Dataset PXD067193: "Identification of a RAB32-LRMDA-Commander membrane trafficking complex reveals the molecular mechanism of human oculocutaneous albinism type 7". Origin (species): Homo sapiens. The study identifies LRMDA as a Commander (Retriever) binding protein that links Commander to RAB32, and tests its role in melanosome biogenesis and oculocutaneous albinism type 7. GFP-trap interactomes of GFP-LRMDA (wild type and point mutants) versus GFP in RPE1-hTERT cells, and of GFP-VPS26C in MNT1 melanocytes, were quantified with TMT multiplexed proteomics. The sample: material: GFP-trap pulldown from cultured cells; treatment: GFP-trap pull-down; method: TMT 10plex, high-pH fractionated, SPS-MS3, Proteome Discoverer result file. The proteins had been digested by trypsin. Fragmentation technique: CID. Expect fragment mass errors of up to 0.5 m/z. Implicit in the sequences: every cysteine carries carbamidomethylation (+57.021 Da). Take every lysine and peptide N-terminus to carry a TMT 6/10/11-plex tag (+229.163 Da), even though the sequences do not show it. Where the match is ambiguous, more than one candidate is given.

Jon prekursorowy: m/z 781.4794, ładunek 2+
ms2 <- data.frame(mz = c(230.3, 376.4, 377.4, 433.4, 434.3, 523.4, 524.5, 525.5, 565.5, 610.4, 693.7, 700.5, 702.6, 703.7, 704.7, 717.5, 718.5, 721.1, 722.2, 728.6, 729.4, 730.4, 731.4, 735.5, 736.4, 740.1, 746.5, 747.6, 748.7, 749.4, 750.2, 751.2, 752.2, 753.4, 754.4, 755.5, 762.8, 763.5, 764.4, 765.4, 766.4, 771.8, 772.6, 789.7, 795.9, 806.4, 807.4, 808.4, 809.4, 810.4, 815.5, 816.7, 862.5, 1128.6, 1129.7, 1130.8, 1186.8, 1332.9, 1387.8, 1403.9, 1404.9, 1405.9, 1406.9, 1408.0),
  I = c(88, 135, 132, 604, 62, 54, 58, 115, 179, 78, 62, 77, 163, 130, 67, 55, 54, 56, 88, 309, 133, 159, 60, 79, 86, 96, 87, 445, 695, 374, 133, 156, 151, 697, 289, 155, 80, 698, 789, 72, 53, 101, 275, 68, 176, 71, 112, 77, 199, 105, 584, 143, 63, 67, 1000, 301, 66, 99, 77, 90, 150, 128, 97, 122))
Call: LKDQADGK
Certainty: firm
Mods: only the fixed ones | Theoretical neutral mass: 1560.9444 Da | Error: -0.1 ppm | Source protein: Monofunctional C1-tetrahydrofolate synthase, mitochondrial (MTHFD1L, Q6UB35) | Protein's organism: Homo sapiens | Neutral mass: 1560.944 Da
Assigned peaks: 376.4 -> y1 | 433.4 -> y2 | 434.3 -> y2 M+1 | 565.5 -> b6²⁺ | 610.4 -> y7²⁺ | 700.5 -> b2 | 730.4 -> y5-NH3 | 731.4 -> y5-NH3 M+1 | 747.6 -> y5 | 772.6 -> prec-H2O²⁺ | 815.5 -> b3 | 816.7 -> b3 M+1 | 862.5 -> y6 | 1129.7 -> b6 | 1130.8 -> b6 M+1 | 1186.8 -> b7